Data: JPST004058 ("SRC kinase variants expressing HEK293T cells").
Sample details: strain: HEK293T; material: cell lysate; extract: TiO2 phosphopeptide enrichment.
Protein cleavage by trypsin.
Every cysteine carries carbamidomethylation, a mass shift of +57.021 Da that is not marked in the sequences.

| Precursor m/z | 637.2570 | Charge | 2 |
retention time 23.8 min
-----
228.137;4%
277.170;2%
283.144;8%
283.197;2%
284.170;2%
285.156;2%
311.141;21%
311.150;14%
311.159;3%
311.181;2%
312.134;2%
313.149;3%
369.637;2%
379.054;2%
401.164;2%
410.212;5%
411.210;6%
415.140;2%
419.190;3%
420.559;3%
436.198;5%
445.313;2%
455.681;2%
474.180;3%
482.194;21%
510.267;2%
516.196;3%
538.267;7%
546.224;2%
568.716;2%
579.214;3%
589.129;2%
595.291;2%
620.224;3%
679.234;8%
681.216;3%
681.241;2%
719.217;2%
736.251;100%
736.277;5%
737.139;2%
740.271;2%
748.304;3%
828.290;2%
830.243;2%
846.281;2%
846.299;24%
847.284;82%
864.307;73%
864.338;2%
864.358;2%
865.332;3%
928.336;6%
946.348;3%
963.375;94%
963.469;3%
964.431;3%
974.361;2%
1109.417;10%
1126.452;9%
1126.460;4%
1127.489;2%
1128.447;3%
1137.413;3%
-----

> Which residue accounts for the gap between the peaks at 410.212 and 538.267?
The separation is 128.055, consistent with glutamine (Q) at residue mass 128.059.

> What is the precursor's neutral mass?
Neutral mass = 2 × (m/z − 1.00728) = 1272.499 Da.

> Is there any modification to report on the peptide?
The answer is yes: phosphorylation on Y6.

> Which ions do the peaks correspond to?
436.198 = y3 +CTR; 679.234 = y4 +Y[+79.9663]; 736.251 = y5 +G; 864.307 = y6 +Q; 963.375 = y7 +V; 482.194 = y7++; 1126.452 = y8 +Y; 311.141 = b2 +FY; 410.212 = b3 +V; 538.267 = b4 +Q; 595.291 = b5 +G; 719.217 = y5-NH3; 846.299 = y6-H2O; 847.284 = y6-NH3; 946.348 = y7-NH3; 1109.417 = y8-NH3; 283.144 = a2; 228.137 = internal-VQ; 285.156 = internal-VQG

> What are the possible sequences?
FYVQGY[+79.9663]CTR, probability 0.99

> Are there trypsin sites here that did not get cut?
It has none.

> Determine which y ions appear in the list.
y3, y4, y5, y6, y7 and y8.

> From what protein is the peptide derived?
Zinc finger CCCH domain-containing protein 8 (ZC3H8, Q8N5P1), residues 228 to 236.

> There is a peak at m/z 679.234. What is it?
The identity of the m/z 679.234 peak is y4: the last 4 residues (YCTR), charge 1+.